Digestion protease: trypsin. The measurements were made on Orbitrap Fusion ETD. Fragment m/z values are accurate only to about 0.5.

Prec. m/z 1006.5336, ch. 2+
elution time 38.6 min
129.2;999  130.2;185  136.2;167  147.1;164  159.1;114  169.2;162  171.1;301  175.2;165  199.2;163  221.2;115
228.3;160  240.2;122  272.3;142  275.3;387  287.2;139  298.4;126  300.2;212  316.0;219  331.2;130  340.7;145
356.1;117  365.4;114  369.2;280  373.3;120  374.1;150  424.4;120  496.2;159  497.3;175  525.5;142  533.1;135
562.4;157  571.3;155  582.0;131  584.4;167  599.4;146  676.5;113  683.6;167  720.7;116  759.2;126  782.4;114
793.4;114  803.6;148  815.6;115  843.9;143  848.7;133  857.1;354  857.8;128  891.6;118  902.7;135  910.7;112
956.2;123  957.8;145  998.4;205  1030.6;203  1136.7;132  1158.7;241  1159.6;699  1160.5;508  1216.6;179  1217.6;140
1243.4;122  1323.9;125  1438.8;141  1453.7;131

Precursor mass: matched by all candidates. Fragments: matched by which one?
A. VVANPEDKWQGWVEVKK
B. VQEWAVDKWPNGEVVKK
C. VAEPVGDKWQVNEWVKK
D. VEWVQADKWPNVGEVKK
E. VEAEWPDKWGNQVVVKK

Chosen: C (VAEPVGDKWQVNEWVKK). In terms of matched b and y ions, the counts are 6 for A, 6 for B, 13 for C, 5 for D and 8 for E.

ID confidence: 99%
Peak labels: 129.2 y1-H2O; 275.3 y2; 857.1 y14++; 171.1 b2; 369.2 a4; 300.2 b3; 1030.6 y8; 1216.6 y9; 147.1 y1; 496.2 b5; 374.1 y3; 803.6 y6; 272.3 a3; 1217.6 y9 isotope; 902.7 y7; 759.2 y12++; 159.1 Imm-W